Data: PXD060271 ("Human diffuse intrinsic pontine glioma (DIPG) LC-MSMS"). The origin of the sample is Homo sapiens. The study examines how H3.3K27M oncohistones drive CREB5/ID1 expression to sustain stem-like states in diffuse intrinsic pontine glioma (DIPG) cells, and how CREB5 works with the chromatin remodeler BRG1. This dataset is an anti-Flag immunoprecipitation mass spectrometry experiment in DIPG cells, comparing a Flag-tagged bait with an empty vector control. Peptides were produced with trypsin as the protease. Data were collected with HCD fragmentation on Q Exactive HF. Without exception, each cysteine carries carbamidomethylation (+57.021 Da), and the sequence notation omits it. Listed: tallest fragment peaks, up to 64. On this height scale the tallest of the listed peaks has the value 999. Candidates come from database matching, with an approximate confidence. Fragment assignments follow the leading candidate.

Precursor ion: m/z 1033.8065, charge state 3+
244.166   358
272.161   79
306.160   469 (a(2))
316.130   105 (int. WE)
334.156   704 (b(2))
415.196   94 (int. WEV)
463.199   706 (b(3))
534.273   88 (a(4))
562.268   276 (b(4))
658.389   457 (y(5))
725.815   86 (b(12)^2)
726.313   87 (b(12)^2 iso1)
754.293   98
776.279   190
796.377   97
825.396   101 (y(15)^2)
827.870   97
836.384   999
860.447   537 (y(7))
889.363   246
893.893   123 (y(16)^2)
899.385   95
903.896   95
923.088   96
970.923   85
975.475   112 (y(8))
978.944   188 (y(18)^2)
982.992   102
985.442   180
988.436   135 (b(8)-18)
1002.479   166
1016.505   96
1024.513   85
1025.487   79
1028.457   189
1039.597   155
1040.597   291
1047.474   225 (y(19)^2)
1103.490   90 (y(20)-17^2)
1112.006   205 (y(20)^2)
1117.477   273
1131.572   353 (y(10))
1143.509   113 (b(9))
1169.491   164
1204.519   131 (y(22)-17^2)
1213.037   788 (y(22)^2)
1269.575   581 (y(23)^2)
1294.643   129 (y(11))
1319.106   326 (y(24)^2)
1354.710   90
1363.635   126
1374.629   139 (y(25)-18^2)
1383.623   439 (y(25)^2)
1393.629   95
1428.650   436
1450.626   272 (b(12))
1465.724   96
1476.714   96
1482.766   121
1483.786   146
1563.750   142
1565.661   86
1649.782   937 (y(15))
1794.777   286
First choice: FWEVISDEHGIDPSGNYVGDSDLQLER, carrying a sodium ion in place of a proton (+21.982 Da) at an undetermined site
Match probability: 90%
Source protein: Tubulin beta-3 chain (TUBB3, Q13509)
Precursor neutral mass: 3098.398 Da